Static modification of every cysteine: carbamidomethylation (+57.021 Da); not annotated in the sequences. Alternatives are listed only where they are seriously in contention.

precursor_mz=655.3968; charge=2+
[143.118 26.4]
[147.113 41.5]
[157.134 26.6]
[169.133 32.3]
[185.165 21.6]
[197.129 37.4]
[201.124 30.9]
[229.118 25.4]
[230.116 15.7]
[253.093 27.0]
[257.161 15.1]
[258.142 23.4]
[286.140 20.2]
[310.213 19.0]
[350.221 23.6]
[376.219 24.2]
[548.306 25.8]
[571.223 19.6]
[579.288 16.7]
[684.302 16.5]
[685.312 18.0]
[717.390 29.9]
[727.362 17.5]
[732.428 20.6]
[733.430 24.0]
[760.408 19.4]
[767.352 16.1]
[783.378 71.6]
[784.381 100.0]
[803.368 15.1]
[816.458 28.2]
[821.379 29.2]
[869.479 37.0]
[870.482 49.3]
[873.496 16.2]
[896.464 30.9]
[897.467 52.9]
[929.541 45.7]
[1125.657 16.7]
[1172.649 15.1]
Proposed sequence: AIPVLVSVLQDR, 0.90
Monoisotopic mass: 1308.7765 Da
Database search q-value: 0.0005
Observed mass: 1308.779 Da
Order taken from the database: A1-I2, P3-V4, S7-R12
Fragment assignments: 157.13: a2 | 717.39: y6 | 816.46: y7 | 929.54: y8 | 1125.66: y10

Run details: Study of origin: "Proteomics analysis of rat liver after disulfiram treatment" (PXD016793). This sample is of Rattus norvegicus origin. The sample: strain: Sprague-Dawley; material: liver; treatment: disulfiram; dose: 100 mg/kg body weight; medium: standard diet; time: 12 weeks. Digestion: trypsin. Run on Q Exactive, fragmented with HCD.